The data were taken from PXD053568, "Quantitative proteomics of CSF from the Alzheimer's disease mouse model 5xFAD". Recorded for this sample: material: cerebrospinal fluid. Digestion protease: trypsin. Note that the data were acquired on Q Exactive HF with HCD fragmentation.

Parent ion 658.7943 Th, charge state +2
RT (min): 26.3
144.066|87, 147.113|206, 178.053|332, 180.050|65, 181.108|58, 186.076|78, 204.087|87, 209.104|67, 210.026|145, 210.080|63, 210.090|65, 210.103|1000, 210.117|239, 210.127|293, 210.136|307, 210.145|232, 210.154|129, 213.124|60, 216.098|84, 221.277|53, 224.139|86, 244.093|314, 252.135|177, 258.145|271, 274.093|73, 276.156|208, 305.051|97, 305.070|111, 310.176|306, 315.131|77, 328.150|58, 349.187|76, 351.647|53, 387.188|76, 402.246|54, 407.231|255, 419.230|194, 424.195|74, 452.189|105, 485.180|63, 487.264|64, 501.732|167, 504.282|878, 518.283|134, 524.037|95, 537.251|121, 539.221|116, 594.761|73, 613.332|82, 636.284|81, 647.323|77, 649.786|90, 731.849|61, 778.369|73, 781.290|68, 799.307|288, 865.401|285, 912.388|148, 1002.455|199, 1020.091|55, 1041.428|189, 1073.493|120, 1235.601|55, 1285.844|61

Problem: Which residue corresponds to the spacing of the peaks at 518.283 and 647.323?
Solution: The residue matching the gap of 129.040 is glutamate (E), residue mass 129.043.

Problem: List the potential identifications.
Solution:
- [Carbamidomethyl]-ADAHSMELEEK (85%)

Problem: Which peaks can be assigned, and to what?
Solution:
- y1, 147.113
- a2, 216.098
- b2, 244.093
- y2-H2O, 258.145
- y2, 276.156
- b3, 315.131
- y3-H2O, 387.188
- y7-H2O^2, 424.195
- b4, 452.189
- internal-HSME, 485.180
- y8^2, 501.732
- y4, 518.283
- y9^2, 537.251
- b5, 539.221
- y10^2, 594.761
- y5, 647.323
- parent-H2O^2, 649.786
- y6, 778.369
- b7-H2O, 781.290
- b7, 799.307
- y7, 865.401
- b8, 912.388
- y8, 1002.455
- b9, 1041.428
- y9, 1073.493

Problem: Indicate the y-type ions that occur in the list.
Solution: y1, y2, y4, y5, y6, y7, y8, y9 and y10.